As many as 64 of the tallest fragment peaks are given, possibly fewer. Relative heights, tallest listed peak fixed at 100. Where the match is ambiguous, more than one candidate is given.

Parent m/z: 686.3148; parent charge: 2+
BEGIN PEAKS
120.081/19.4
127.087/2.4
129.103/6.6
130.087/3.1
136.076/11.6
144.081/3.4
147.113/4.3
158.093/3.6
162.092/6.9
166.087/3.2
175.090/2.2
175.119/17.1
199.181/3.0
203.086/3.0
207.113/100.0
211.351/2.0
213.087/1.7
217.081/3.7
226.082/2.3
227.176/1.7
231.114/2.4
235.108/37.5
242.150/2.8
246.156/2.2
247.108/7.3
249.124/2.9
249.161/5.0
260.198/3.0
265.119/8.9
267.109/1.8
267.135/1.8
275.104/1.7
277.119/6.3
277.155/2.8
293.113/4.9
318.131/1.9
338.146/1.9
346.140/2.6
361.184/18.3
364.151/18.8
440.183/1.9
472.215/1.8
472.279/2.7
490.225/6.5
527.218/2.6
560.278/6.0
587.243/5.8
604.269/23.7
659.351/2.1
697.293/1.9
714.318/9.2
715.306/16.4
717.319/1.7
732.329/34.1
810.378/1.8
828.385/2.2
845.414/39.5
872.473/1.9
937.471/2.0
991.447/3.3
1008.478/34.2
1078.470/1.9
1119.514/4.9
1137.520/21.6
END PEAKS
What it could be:
1) SFEYLQNEGER 99%
Mods: none
Share of listed intensity explained: 83%
Order not shown by the fragments: S1-F2, G9-E10
Peak assignments:
BEGIN PEAKS
120.081/19.4 imm. F
127.087/2.4 ?
129.103/6.6 ?
130.087/3.1 ?
136.076/11.6 imm. Y
144.081/3.4 ?
147.113/4.3 ?
158.093/3.6 y1-NH3
162.092/6.9 ?
166.087/3.2 ?
175.090/2.2 ?
175.119/17.1 y1
199.181/3.0 ?
203.086/3.0 ?
207.113/100.0 a2
211.351/2.0 ?
213.087/1.7 ?
217.081/3.7 ?
226.082/2.3 ?
227.176/1.7 ?
231.114/2.4 ?
235.108/37.5 b2
242.150/2.8 internal-LQ
246.156/2.2 ?
247.108/7.3 ?
249.124/2.9 internal-FE-CO
249.161/5.0 internal-YL-CO
260.198/3.0 ?
265.119/8.9 internal-EY-CO
267.109/1.8 ?
267.135/1.8 ?
275.104/1.7 internal-EY-H2O
277.119/6.3 internal-FE
277.155/2.8 internal-YL
293.113/4.9 internal-EY
318.131/1.9 ?
338.146/1.9 ?
346.140/2.6 b3-H2O
361.184/18.3 y3
364.151/18.8 b3
440.183/1.9 internal-FEY
472.215/1.8 y4-H2O
472.279/2.7 ?
490.225/6.5 y4
527.218/2.6 b4
560.278/6.0 ?
587.243/5.8 y5-NH3
604.269/23.7 y5
659.351/2.1 ?
697.293/1.9 ?
714.318/9.2 y6-H2O
715.306/16.4 y6-NH3
717.319/1.7 ?
732.329/34.1 y6
810.378/1.8 ?
828.385/2.2 y7-NH3
845.414/39.5 y7
872.473/1.9 ?
937.471/2.0 ?
991.447/3.3 y8-NH3
1008.478/34.2 y8
1078.470/1.9 ?
1119.514/4.9 y9-H2O
1137.520/21.6 y9
END PEAKS

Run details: Sampled organism(s): Homo sapiens. Recorded for this sample: strain: HEK293T; material: cells; genotype: SFB tag knock-in at endogenous RIF1 N-terminus; treatment: bait: SFB-RIF1; extract: soluble fraction, tandem affinity purification. The enzyme used for digestion was trypsin. Instrument: Q Exactive HF, HCD.